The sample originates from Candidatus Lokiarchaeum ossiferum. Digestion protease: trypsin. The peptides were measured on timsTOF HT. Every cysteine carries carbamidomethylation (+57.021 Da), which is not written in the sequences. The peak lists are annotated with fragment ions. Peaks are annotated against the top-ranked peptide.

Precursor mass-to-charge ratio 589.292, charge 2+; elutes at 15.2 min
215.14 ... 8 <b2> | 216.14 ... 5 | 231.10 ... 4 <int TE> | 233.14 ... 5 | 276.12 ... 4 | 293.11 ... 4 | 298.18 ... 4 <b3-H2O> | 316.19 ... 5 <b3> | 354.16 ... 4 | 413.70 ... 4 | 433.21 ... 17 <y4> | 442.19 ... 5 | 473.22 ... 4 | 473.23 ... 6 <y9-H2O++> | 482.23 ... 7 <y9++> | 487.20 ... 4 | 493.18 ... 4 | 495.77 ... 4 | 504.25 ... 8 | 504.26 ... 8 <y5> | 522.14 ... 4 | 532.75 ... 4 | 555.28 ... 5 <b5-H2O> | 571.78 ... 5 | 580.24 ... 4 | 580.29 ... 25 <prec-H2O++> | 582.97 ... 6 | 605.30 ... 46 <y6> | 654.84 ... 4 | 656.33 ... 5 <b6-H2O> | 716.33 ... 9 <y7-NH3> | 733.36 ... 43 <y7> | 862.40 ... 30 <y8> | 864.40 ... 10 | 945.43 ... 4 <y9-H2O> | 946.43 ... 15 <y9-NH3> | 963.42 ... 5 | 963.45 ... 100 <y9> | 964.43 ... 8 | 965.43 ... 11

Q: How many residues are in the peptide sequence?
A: Its length is 11 residues.

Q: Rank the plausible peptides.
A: {"TITEQTAGNSR": 0.99}

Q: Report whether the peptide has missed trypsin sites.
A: Zero missed sites.

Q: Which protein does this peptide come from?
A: Isocitrate dehydrogenase (NADP(+)) (NEF87_000071, A0ABY6HMJ4), residues 191 to 201.

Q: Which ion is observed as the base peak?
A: m/z 963.45 = y9; the last 9 residues (TEQTAGNSR), charge 1+.

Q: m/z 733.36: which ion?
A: The peak at m/z 733.36 belongs to y7, i.e. the last 7 residues (QTAGNSR), charge 1+.